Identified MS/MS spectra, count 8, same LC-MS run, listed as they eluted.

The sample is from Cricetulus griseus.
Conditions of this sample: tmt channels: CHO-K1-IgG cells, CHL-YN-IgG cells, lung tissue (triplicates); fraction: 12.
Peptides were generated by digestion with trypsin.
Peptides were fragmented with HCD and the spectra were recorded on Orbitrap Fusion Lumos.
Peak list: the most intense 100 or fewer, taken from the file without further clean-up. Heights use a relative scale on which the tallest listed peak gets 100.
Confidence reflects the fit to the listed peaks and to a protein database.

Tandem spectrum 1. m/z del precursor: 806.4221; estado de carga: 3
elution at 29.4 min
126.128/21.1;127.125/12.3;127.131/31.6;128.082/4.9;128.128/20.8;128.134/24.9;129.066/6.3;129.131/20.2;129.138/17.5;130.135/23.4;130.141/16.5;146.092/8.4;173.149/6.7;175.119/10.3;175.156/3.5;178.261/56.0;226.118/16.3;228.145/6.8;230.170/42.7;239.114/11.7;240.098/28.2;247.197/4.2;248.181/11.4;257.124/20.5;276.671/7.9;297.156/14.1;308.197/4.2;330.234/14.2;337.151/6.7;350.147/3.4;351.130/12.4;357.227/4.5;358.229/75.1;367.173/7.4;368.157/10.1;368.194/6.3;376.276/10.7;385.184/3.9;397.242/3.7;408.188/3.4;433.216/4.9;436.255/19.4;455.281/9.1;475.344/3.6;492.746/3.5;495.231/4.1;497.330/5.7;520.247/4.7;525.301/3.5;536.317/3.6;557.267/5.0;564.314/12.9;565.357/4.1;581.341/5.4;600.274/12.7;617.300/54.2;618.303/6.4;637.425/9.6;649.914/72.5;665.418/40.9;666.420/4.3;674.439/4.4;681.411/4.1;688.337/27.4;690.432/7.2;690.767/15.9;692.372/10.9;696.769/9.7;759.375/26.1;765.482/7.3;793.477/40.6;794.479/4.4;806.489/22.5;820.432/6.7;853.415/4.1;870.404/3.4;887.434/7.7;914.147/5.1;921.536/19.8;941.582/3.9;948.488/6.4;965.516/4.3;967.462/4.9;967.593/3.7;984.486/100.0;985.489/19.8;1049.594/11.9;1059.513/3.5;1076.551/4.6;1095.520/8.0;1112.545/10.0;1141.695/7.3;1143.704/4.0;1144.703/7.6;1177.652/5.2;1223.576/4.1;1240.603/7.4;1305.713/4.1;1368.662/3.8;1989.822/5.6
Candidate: (+229.16)-QPPLQQQQQQPQAAPSGSNR
Conf.: very high
Mass error: +1.4 ppm | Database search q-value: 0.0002
Explained peaks: y1 = 175.119 | y4 = 433.216 | y5 = 520.247 | y6 = 617.300 | y7 = 688.337 | y8 = 759.375 | y9 = 887.434 | y10 = 984.486 | y10^2 = 492.746 | y11 = 1112.545 | y12 = 1240.603 | y13 = 1368.662 | b1 = 358.229 | b2 = 455.281 | b4 = 665.418 | b5 = 793.477 | b6 = 921.536 | b7 = 1049.594 | b8 = 1177.652 | b9 = 1305.713 | y6-NH3 = 600.274 | y9-NH3 = 870.404 | y10-NH3 = 967.462 | y11-NH3 = 1095.520 | y12-NH3 = 1223.576 | a1 = 330.234 | a4 = 637.425 | a5 = 765.482 | int(QP) = 226.118 | int(QQ) = 257.124 | int(PQA) = 297.156 | int(PPL) = 308.197 | int(PQAA) = 368.194 | int(QQQ) = 385.184 | int(PPLQ) = 436.255 | int(PPLQQ) = 564.314 | int(PPLQQQ) = 692.372 | whole tag = 230.170 | reporter ion = 126.128 | reporter ion = 127.125 | reporter ion = 127.131 | reporter ion = 128.128 | reporter ion = 128.134 | reporter ion = 129.131 | reporter ion = 129.138 | reporter ion = 130.135 | reporter ion = 130.141 | y6 isotope = 618.303 | b4 isotope = 666.420 | b5 isotope = 794.479 | y10 isotope = 985.489

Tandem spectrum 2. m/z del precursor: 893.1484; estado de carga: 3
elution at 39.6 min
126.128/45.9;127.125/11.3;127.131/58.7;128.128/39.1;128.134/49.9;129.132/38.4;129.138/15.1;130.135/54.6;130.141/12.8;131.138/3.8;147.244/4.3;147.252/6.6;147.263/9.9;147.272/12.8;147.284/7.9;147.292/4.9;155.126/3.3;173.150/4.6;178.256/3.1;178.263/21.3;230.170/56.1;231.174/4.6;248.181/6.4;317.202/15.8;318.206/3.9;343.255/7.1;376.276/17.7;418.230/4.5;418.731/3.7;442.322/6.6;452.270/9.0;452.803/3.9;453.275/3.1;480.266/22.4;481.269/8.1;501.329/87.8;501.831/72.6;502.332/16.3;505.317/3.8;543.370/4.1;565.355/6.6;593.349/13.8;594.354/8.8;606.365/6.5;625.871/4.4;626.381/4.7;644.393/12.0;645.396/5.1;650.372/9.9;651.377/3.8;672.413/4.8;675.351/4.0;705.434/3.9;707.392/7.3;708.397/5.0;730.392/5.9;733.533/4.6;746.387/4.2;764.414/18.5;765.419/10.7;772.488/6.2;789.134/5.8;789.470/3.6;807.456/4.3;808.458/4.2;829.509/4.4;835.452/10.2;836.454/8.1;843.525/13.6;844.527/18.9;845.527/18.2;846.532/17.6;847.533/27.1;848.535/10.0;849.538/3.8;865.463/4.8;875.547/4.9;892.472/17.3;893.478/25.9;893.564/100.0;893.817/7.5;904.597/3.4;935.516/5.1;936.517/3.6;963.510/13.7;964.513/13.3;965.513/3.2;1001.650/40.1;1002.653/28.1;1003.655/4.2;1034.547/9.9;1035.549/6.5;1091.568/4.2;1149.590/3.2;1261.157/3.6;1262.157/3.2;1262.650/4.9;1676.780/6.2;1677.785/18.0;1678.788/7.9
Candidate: (+229.16)-SYLGGGAGAAGGGGGGGGADPGNK(+229.16)K(+229.16)
Conf.: very high
Mass error: +1.7 ppm | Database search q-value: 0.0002
Explained peaks: y1 = 376.276 | y2 = 733.533 | y4 = 904.597 | y4^2 = 452.803 | y5 = 1001.650 | y5^2 = 501.329 | b1 = 317.202 | b2 = 480.266 | b3 = 593.349 | b4 = 650.372 | b5 = 707.392 | b6 = 764.414 | b7 = 835.452 | b9 = 963.510 | b10 = 1034.547 | b11 = 1091.568 | b20 = 1676.780 | a2 = 452.270 | a3 = 565.355 | a7 = 807.456 | a9 = 935.516 | int(PGNK(+229.16)) = 626.381 | whole tag = 230.170 | reporter ion = 126.128 | reporter ion = 127.125 | reporter ion = 127.131 | reporter ion = 128.128 | reporter ion = 128.134 | reporter ion = 129.132 | reporter ion = 129.138 | reporter ion = 130.135 | reporter ion = 130.141 | reporter ion = 131.138 | whole tag isotope = 231.174 | b1 isotope = 318.206 | a2 isotope = 453.275 | b2 isotope = 481.269 | y5^2 isotope = 501.831 | y5^2 2nd isotope = 502.332 | b3 isotope = 594.354 | b4 isotope = 651.377 | b5 isotope = 708.397 | b6 isotope = 765.419 | a7 isotope = 808.458 | b7 isotope = 836.454 | a9 isotope = 936.517 | b9 isotope = 964.513 | b9 2nd isotope = 965.513 | y5 isotope = 1002.653 | y5 2nd isotope = 1003.655 | b10 isotope = 1035.549

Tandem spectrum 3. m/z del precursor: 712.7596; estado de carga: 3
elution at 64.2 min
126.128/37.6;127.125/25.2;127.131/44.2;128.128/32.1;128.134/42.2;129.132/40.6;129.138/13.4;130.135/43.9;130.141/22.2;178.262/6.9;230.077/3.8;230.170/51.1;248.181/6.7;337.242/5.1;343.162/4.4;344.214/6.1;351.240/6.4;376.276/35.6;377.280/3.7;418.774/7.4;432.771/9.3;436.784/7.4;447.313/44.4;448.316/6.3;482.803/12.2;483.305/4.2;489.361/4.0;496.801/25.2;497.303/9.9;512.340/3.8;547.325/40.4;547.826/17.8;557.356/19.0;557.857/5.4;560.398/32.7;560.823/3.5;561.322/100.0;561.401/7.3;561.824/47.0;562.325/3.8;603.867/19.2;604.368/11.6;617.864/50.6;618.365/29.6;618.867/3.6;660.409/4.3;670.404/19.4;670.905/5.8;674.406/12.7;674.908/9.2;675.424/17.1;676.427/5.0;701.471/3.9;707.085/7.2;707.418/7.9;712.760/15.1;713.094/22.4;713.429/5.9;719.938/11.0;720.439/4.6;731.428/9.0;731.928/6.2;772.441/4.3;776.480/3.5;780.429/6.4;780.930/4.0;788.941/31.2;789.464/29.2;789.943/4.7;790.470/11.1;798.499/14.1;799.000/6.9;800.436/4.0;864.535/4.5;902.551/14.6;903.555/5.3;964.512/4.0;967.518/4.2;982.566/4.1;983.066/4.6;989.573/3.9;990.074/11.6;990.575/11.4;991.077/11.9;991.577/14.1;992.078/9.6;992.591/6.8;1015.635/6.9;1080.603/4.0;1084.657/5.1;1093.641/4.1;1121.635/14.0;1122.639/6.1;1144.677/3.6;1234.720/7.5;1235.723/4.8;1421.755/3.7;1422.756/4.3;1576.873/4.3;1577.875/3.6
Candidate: (+229.16)-NK(+229.16)YQELINDIAK(+229.16)
Conf.: very high
Mass error: +0.5 ppm | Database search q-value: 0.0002
Explained peaks: y1 = 376.276 | y2 = 447.313 | y3 = 560.398 | y4 = 675.424 | y5 = 789.464 | y6 = 902.551 | y7 = 1015.635 | y8 = 1144.677 | b1 = 344.214 | b2 = 701.471 | b2^2 = 351.240 | b3 = 864.535 | b3^2 = 432.771 | b4^2 = 496.801 | b5 = 1121.635 | b5^2 = 561.322 | b6 = 1234.720 | b6^2 = 617.864 | b7^2 = 674.406 | b8^2 = 731.428 | b9 = 1576.873 | b9^2 = 788.941 | y5-NH3 = 772.441 | b9-NH3^2 = 780.429 | a5 = 1093.641 | precursor-NH3^3 = 707.085 | precursor^3 = 712.760 | int(ND) = 230.077 | int(IND) = 343.162 | whole tag = 230.170 | reporter ion = 126.128 | reporter ion = 127.125 | reporter ion = 127.131 | reporter ion = 128.128 | reporter ion = 128.134 | reporter ion = 129.132 | reporter ion = 129.138 | reporter ion = 130.135 | reporter ion = 130.141 | y1 isotope = 377.280 | y2 isotope = 448.316 | b4^2 isotope = 497.303 | y3 isotope = 561.401 | b5^2 isotope = 561.824 | b5^2 2nd isotope = 562.325 | b6^2 isotope = 618.365 | b6^2 2nd isotope = 618.867 | b7^2 isotope = 674.908 | y4 isotope = 676.427 | precursor-NH3^3 isotope = 707.418 | precursor^3 isotope = 713.094 | precursor^3 2nd isotope = 713.429 | b8^2 isotope = 731.928 | b9-NH3^2 isotope = 780.930 | y5 isotope = 790.470 | y6 isotope = 903.555 | b5 isotope = 1122.639 | b6 isotope = 1235.723 | b9 isotope = 1577.875

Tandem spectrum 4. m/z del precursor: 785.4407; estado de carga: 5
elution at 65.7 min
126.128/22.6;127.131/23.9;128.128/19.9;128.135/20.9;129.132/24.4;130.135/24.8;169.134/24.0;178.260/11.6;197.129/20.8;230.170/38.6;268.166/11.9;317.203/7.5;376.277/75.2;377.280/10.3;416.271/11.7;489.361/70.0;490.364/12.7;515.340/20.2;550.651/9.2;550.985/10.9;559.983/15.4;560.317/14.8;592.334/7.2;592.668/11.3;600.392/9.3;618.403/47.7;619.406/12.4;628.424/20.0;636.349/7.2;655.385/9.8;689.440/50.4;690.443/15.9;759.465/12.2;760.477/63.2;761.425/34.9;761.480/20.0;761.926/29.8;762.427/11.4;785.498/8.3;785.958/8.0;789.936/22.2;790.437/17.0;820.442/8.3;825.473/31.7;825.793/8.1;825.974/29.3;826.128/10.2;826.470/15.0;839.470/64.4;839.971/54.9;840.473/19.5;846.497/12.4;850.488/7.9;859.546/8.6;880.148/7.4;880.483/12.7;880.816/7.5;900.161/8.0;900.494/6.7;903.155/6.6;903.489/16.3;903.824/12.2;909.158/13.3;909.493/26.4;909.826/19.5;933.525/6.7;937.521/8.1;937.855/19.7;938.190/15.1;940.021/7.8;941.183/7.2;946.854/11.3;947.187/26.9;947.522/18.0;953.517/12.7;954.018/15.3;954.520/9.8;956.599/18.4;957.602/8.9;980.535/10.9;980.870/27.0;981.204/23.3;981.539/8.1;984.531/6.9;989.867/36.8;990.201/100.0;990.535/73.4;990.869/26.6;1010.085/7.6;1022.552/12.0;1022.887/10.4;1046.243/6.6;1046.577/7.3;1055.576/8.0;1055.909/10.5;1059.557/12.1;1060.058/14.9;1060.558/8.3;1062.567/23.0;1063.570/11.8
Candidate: (+229.16)-SVVLMSHLGRPDGVPMPDK(+229.16)YSLEPVAAELK(+229.16)
Conf.: very high
Mass error: +0.1 ppm | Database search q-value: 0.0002
Explained peaks: y1 = 376.277 | y2 = 489.361 | y3 = 618.403 | y4 = 689.440 | y5 = 760.477 | y6 = 859.546 | y7 = 956.599 | y25^3 = 1055.576 | b1 = 317.203 | b2 = 416.271 | b3 = 515.340 | b4 = 628.424 | b5 = 759.465 | b6 = 846.497 | b10^2 = 655.385 | b12^2 = 761.425 | b13^2 = 789.936 | b14^2 = 839.470 | b14^3 = 559.983 | b15^3 = 592.334 | b16^2 = 953.517 | b18^2 = 1059.557 | b19^3 = 825.793 | b20^3 = 880.148 | b21^3 = 909.158 | b22^3 = 946.854 | b23^3 = 989.867 | y3-H2O = 600.392 | int(VP-CO) = 169.134 | int(VP) = 197.129 | int(PVA) = 268.166 | int(PDK(+229.16)YS) = 820.442 | int(PDK(+229.16)YSL) = 933.525 | whole tag = 230.170 | reporter ion = 126.128 | reporter ion = 127.131 | reporter ion = 128.128 | reporter ion = 128.135 | reporter ion = 129.132 | reporter ion = 130.135 | y1 isotope = 377.280 | y2 isotope = 490.364 | b14^3 isotope = 560.317 | b15^3 isotope = 592.668 | y3 isotope = 619.406 | y4 isotope = 690.443 | y5 isotope = 761.480 | b12^2 isotope = 761.926 | b12^2 2nd isotope = 762.427 | b13^2 isotope = 790.437 | b19^3 isotope = 826.128 | b19^3 2nd isotope = 826.470 | b14^2 isotope = 839.971 | b14^2 2nd isotope = 840.473 | b20^3 isotope = 880.483 | b20^3 2nd isotope = 880.816 | b21^3 isotope = 909.493 | b21^3 2nd isotope = 909.826 | b22^3 isotope = 947.187 | b22^3 2nd isotope = 947.522 | b16^2 isotope = 954.018 | b16^2 2nd isotope = 954.520 | y7 isotope = 957.602 | b23^3 isotope = 990.201 | b23^3 2nd isotope = 990.535 | b23^3 3rd isotope = 990.869 | y25^3 isotope = 1055.909 | b18^2 isotope = 1060.058 | b18^2 2nd isotope = 1060.558

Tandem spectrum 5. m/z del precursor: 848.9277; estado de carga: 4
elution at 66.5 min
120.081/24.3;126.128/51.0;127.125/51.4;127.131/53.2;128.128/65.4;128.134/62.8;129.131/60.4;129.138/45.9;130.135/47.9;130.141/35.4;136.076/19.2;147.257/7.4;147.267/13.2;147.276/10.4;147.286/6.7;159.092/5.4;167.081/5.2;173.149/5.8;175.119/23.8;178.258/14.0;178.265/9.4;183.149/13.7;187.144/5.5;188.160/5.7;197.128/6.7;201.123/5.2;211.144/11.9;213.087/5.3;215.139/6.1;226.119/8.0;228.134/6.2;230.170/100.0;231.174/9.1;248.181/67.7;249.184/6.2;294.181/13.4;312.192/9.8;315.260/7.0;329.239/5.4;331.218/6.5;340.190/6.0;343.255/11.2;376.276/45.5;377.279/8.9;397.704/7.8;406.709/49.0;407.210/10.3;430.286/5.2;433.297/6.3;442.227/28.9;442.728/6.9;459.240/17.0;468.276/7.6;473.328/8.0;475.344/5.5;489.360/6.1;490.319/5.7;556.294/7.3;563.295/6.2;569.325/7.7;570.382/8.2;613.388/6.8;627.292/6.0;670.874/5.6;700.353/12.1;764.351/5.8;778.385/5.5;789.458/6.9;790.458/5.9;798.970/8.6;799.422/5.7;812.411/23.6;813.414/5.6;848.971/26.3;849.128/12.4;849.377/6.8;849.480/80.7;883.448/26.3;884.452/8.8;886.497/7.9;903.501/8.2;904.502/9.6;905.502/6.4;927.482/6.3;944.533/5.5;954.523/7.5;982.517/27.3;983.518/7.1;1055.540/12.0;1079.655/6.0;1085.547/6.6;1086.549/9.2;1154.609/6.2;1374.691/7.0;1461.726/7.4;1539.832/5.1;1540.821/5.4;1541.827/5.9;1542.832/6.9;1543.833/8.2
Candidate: (+229.16)-THTQDAVPLTLGQEFSGYVQQVHYAM(+15.99)AR
Conf.: high
Mass error: -0.2 ppm | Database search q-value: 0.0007
Explained peaks: y1 = 175.119 | y5 = 627.292 | y6 = 764.351 | b1 = 331.218 | b2 = 468.276 | b3 = 569.325 | b5 = 812.411 | b5^2 = 406.709 | b6 = 883.448 | b6^2 = 442.227 | b7 = 982.517 | y5-CH4SO = 563.295 | y6-CH4SO = 700.353 | y7-CH4SO = 799.422 | y8-CH4SO = 927.482 | y9-CH4SO = 1055.540 | y10-CH4SO = 1154.609 | y13-CH4SO = 1461.726 | b4-H2O^2 = 340.190 | b5-H2O^2 = 397.704 | b23-H2O^2 = 1374.691 | a7 = 954.523 | int(PLT-H2O) = 294.181 | int(PLT) = 312.192 | F immonium = 120.081 | Y immonium = 136.076 | whole tag = 230.170 | reporter ion = 126.128 | reporter ion = 127.125 | reporter ion = 127.131 | reporter ion = 128.128 | reporter ion = 128.134 | reporter ion = 129.131 | reporter ion = 129.138 | reporter ion = 130.135 | reporter ion = 130.141 | whole tag isotope = 231.174 | b5^2 isotope = 407.210 | b6^2 isotope = 442.728 | b5 isotope = 813.414 | b6 isotope = 884.452 | b7 isotope = 983.518

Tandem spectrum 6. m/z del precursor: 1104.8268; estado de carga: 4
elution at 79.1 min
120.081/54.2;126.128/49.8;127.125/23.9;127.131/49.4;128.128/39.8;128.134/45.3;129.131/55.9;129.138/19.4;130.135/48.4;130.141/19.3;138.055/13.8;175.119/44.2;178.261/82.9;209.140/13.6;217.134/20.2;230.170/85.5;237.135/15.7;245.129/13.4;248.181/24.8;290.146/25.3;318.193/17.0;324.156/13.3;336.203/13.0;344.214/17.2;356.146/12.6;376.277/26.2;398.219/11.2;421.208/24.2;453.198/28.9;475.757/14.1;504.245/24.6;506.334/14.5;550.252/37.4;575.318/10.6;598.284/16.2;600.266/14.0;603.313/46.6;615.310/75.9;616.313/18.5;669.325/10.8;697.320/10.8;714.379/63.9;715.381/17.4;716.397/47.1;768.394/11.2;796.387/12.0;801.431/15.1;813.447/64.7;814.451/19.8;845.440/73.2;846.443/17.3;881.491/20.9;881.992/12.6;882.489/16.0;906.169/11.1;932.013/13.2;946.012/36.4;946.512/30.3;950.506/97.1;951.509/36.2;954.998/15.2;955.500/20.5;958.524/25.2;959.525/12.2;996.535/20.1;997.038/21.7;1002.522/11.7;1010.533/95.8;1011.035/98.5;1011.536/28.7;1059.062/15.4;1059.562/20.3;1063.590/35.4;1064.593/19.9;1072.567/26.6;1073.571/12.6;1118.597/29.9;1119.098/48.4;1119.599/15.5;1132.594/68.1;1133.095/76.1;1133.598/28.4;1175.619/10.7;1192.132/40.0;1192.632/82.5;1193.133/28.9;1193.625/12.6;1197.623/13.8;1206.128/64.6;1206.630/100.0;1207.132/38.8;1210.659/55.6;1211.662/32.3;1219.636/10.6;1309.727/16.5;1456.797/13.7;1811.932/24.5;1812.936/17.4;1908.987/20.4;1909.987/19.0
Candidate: (+229.16)-NC(+57.02)VIELNFGQK(+229.16)EEPFFPPPEEFVFIHVVPVEDR
Conf.: very high
Mass error: +1.7 ppm | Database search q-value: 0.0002
Explained peaks: y1 = 175.119 | y2 = 290.146 | y5 = 615.310 | y6 = 714.379 | y7 = 813.447 | y8 = 950.506 | y8^2 = 475.757 | y9 = 1063.590 | y10 = 1210.659 | y11 = 1309.727 | y12 = 1456.797 | y15 = 1811.932 | y16 = 1908.987 | y16^2 = 954.998 | b1 = 344.214 | b2 = 504.245 | b3 = 603.313 | b4 = 716.397 | b5 = 845.440 | b6 = 958.524 | b7 = 1072.567 | b8 = 1219.636 | b11^2 = 881.491 | b12^2 = 946.012 | b13^2 = 1010.533 | b14^2 = 1059.062 | b15^2 = 1132.594 | b16^2 = 1206.128 | y5-NH3 = 598.284 | y7-H2O^2 = 398.219 | b16-NH3^2 = 1197.623 | a3 = 575.318 | int(HV-CO) = 209.140 | int(PF-CO) = 217.134 | int(HV) = 237.135 | int(PF) = 245.129 | int(PPE) = 324.156 | int(HVV) = 336.203 | int(EEP) = 356.146 | int(PPPE) = 421.208 | int(PPEE) = 453.198 | int(PPPEE) = 550.252 | int(PPEEF) = 600.266 | int(PPPEEF) = 697.320 | F immonium = 120.081 | whole tag = 230.170 | reporter ion = 126.128 | reporter ion = 127.125 | reporter ion = 127.131 | reporter ion = 128.128 | reporter ion = 128.134 | reporter ion = 129.131 | reporter ion = 129.138 | reporter ion = 130.135 | reporter ion = 130.141 | y5 isotope = 616.313 | y6 isotope = 715.381 | y7 isotope = 814.451 | b5 isotope = 846.443 | b11^2 isotope = 881.992 | b11^2 2nd isotope = 882.489 | b12^2 isotope = 946.512 | y8 isotope = 951.509 | y16^2 isotope = 955.500 | b6 isotope = 959.525 | b13^2 isotope = 1011.035 | b13^2 2nd isotope = 1011.536 | b14^2 isotope = 1059.562 | y9 isotope = 1064.593 | b7 isotope = 1073.571 | b15^2 isotope = 1133.095 | b15^2 2nd isotope = 1133.598 | b16^2 isotope = 1206.630 | b16^2 2nd isotope = 1207.132 | y10 isotope = 1211.662 | y15 isotope = 1812.936 | y16 isotope = 1909.987

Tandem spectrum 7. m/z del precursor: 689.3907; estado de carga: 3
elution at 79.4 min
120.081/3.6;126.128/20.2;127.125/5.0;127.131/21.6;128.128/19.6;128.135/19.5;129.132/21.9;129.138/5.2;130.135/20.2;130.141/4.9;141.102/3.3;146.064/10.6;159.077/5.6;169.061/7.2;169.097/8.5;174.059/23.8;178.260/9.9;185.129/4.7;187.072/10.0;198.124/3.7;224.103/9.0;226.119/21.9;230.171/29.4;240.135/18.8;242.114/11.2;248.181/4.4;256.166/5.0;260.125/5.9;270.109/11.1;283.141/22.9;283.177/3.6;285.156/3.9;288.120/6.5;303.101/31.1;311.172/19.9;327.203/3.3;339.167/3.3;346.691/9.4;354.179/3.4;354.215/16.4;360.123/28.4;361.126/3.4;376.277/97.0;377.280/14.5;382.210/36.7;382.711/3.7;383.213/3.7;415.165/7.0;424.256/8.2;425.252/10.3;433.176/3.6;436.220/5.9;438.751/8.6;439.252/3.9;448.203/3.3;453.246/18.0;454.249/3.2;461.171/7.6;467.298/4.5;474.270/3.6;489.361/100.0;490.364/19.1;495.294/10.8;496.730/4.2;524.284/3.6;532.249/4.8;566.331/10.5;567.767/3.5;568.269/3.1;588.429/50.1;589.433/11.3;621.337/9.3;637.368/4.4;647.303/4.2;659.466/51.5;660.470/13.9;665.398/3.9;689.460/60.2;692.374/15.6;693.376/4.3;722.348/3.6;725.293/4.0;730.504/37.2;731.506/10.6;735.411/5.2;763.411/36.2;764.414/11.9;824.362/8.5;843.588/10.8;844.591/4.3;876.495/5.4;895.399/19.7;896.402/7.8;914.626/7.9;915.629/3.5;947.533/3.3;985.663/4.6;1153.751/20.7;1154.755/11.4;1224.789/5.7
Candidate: (+42.01)-MEGTPQGVAPAAALAAVLK(+229.16)
Conf.: very high
Mass error: +2.8 ppm | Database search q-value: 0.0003
Explained peaks: y1 = 376.277 | y2 = 489.361 | y3 = 588.429 | y4 = 659.466 | y5 = 730.504 | y6 = 843.588 | y7 = 914.626 | y8 = 985.663 | y10 = 1153.751 | y11 = 1224.789 | b1 = 174.059 | b2 = 303.101 | b3 = 360.123 | b4 = 461.171 | b7-H2O = 725.293 | b8-H2O = 824.362 | b9-H2O = 895.399 | a1 = 146.064 | a4 = 433.176 | int(AP-CO) = 141.102 | int(GT) = 159.077 | int(EG-H2O) = 169.061 | int(AP) = 169.097 | int(AL) = 185.129 | int(EG) = 187.072 | int(PQ-CO) = 198.124 | int(PQ) = 226.119 | int(APA) = 240.135 | int(AAL) = 256.166 | int(EGT-H2O) = 270.109 | int(PQG) = 283.141 | int(QGV) = 285.156 | int(EGT) = 288.120 | int(APAA) = 311.172 | int(AAAL) = 327.203 | int(PQGV) = 382.210 | int(PAAAL) = 424.256 | int(PQGVA) = 453.246 | int(PAAALA) = 495.294 | whole tag = 230.171 | reporter ion = 126.128 | reporter ion = 127.125 | reporter ion = 127.131 | reporter ion = 128.128 | reporter ion = 128.135 | reporter ion = 129.132 | reporter ion = 129.138 | reporter ion = 130.135 | reporter ion = 130.141 | b3 isotope = 361.126 | y1 isotope = 377.280 | int(PQGV) isotope = 383.213 | int(PQGVA) isotope = 454.249 | y2 isotope = 490.364 | y3 isotope = 589.433 | y4 isotope = 660.470 | y5 isotope = 731.506 | y6 isotope = 844.591 | b9-H2O isotope = 896.402 | y7 isotope = 915.629 | y10 isotope = 1154.755

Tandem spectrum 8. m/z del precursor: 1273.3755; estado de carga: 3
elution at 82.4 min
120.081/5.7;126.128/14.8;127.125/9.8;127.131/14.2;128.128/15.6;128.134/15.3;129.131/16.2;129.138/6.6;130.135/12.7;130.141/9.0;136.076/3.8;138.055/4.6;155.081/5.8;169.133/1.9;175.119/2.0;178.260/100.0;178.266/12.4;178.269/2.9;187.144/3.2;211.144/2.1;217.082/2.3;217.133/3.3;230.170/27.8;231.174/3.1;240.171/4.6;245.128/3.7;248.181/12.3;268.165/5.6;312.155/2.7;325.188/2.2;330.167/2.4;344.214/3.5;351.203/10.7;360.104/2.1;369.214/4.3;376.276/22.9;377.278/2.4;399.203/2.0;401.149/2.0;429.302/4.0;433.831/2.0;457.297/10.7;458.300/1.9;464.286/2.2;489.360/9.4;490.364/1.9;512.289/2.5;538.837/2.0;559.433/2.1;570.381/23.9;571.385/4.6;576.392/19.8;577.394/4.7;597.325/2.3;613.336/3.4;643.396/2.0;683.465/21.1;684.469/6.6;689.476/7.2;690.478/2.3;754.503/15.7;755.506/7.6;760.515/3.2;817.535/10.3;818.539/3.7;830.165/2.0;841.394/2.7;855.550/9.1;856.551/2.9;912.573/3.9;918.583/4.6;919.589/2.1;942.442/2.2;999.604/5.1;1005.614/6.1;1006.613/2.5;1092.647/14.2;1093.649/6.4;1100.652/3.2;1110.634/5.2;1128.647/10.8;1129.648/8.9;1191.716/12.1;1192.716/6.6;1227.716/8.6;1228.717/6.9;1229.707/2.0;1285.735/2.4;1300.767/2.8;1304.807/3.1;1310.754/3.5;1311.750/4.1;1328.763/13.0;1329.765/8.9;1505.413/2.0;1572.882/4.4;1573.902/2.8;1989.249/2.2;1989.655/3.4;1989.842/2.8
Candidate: (+229.16)-NILIATGSEVTPFPGITIDEDTIVSSTGALSLK(+229.16)
Conf.: very high
Mass error: +0.8 ppm | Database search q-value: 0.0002
Explained peaks: y1 = 376.276 | y2 = 489.360 | y3 = 576.392 | y4 = 689.476 | y5 = 760.515 | y6 = 817.535 | y7 = 918.583 | y8 = 1005.614 | y9 = 1092.647 | y10 = 1191.716 | y11 = 1304.807 | b1 = 344.214 | b2 = 457.297 | b3 = 570.381 | b4 = 683.465 | b5 = 754.503 | b6 = 855.550 | b7 = 912.573 | b8 = 999.604 | b9 = 1128.647 | b10 = 1227.716 | b11 = 1328.763 | b13 = 1572.882 | b9-H2O = 1110.634 | b11-H2O = 1310.754 | a2 = 429.302 | a9 = 1100.652 | a11 = 1300.767 | int(PG) = 155.081 | int(SE) = 217.082 | int(PF-CO) = 217.133 | int(PF) = 245.128 | int(PGI) = 268.165 | int(EVT-H2O) = 312.155 | int(EVT) = 330.167 | int(DED) = 360.104 | int(PGIT) = 369.214 | int(PFPG) = 399.203 | int(PFPGI) = 512.289 | int(PGITID) = 597.325 | int(PFPGIT) = 613.336 | F immonium = 120.081 | whole tag = 230.170 | reporter ion = 126.128 | reporter ion = 127.125 | reporter ion = 127.131 | reporter ion = 128.128 | reporter ion = 128.134 | reporter ion = 129.131 | reporter ion = 129.138 | reporter ion = 130.135 | reporter ion = 130.141 | whole tag isotope = 231.174 | y1 isotope = 377.278 | b2 isotope = 458.300 | y2 isotope = 490.364 | b3 isotope = 571.385 | y3 isotope = 577.394 | b4 isotope = 684.469 | y4 isotope = 690.478 | b5 isotope = 755.506 | y6 isotope = 818.539 | b6 isotope = 856.551 | y7 isotope = 919.589 | y8 isotope = 1006.613 | y9 isotope = 1093.649 | b9 isotope = 1129.648 | y10 isotope = 1192.716 | b10 isotope = 1228.717 | b11-H2O isotope = 1311.750 | b11 isotope = 1329.765